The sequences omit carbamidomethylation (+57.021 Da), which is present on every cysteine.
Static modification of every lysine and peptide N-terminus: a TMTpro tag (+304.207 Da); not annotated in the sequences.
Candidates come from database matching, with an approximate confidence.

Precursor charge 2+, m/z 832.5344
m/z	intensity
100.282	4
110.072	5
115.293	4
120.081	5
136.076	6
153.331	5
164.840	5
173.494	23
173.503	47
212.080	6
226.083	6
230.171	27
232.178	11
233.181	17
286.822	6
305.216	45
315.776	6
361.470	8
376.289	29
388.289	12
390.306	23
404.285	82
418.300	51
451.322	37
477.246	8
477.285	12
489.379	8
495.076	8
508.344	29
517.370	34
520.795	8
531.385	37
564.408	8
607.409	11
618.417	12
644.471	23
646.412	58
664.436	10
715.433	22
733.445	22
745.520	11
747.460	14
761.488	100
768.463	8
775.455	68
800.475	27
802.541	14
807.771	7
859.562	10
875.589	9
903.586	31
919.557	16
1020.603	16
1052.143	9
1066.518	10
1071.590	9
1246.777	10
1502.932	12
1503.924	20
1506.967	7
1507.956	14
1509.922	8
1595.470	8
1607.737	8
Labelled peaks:
- y1+ +K, 451.32
- y2+ +G, 508.34
- y3+ +V, 607.41
- y4+ +G, 664.44
- y5+ +P, 761.49
- y7+ +GT, 919.56
- y8+ +T, 1020.60
- y10+ +LL, 1246.78
- b1+ +I, 418.30
- b2+ +L, 531.39
- b3+ +L, 644.47
- b4+ +T, 745.52
- b5+ +G, 802.54
- b6+ +T, 903.59
- a1+, 390.31
- a6+, 875.59
- intact tag, 305.22
Shortlist:
1) ILLTGTPGVGK (high, 99%)
Molecular formula: C64[13C]14H136N14[15N]4O20
Intensity explained: 39%
Backbone bonds with an ion: 10 of 10
Protein's organism: Mus musculus
Stretches of unproven order: none

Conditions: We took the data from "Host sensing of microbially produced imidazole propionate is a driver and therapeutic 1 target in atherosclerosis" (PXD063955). The sample analysed here came from Mus musculus. The peptides result from digestion with trypsin. Setup: Orbitrap Fusion, HCD.